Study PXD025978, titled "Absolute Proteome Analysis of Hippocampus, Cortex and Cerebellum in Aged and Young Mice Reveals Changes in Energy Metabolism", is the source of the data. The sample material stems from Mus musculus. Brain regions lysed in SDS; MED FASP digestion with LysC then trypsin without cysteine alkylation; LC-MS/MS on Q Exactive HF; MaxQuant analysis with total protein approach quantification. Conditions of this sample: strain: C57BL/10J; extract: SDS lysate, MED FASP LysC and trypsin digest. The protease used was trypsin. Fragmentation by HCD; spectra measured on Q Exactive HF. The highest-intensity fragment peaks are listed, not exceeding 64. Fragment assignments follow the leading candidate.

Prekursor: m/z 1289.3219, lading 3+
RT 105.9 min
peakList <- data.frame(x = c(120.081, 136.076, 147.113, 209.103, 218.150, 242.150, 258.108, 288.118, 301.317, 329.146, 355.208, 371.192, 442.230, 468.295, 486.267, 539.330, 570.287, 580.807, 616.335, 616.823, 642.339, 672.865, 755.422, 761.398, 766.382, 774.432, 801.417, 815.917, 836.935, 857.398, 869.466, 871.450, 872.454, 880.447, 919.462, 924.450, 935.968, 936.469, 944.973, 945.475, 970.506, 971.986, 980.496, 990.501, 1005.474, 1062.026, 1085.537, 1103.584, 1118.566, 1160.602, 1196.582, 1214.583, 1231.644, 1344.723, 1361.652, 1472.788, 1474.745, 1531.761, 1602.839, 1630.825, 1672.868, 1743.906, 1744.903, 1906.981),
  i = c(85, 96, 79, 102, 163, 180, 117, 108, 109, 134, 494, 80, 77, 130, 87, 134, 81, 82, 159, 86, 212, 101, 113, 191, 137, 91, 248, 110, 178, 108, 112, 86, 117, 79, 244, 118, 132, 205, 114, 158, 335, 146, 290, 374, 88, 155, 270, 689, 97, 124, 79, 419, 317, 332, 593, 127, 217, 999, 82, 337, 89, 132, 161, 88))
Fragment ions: y1 +K (147.113), y2 +A (218.150), y3 +H (355.208), y4 +I (468.295), y5 +A (539.330), y6 +C (642.339), y7 +L (755.422), y8 +N (869.466), y9 +T (970.506), y10 +D (1085.537), y11 +E (1214.583), y12 +F (1361.652), y13 +L (1474.745), y14 +G (1531.761), y14^2 (766.382), y15 +V (1630.825), y15^2 (815.917), y16 +L (1743.906), y16^2 (872.454), y17 +Y (1906.981), b4 (486.267), b6 +FQ (761.398), b8 +SA (919.462), b9 +A (990.501), b10 +I (1103.584), b11 +G (1160.602), b11^2 (580.807), b12 +A (1231.644), b13 +L (1344.723), b13^2 (672.865), b14 +Q (1472.788), b15^2 +E (801.417), b16 +A (1672.868), b16^2 (836.935), b17^2 +S (880.447), b18^2 +E (944.973), b19^2 +A (980.496), b20^2 +Y (1062.026), b21^2 +L (1118.566), y11-H2O (1196.582), y17-NH3^2 (945.475), b17-H2O^2 (871.450), b18-H2O^2 (935.968), b18-NH3^2 (936.469), b19-NH3^2 (971.986), internal HA (209.103), internal LQ (242.150), internal QE (258.108), internal EAS (288.118), internal QEA (329.146), internal LQE (371.192), internal ALQE (442.230), imm. F (120.081), imm. Y (136.076), y16 isotope (1744.903)
Best candidate: TDLRFQSAAIGALQEASEAYLVGLFEDTNLCAIHAK
ID confidence: confident
PTMs: none | Elemental formula: C171H269N45O55S | Monoisotopic mass: 3864.9356 Da | Intensity explained: 92% | Backbone bonds with an ion: 30 of 35 | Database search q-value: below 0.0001 | Measured neutral mass: 3864.944 Da | Order taken from the database: T1-R4, F5-Q6, S7-A8